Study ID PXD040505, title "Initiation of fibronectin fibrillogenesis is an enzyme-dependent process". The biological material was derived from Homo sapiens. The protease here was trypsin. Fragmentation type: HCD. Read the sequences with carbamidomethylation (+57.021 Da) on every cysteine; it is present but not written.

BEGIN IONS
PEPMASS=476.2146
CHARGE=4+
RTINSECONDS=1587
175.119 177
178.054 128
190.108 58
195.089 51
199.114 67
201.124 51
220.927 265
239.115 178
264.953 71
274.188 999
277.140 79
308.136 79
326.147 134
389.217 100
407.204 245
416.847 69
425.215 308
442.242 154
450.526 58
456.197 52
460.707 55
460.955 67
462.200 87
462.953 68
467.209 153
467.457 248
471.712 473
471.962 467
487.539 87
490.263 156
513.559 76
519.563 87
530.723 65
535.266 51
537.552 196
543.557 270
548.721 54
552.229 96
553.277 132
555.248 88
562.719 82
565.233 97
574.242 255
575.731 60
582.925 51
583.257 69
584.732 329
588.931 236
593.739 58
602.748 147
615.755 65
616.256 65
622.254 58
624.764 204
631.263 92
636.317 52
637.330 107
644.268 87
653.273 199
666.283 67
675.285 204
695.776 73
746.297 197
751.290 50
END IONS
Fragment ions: no assignments
Suggested sequence: unassigned
Precursor neutral mass: 1900.829 Da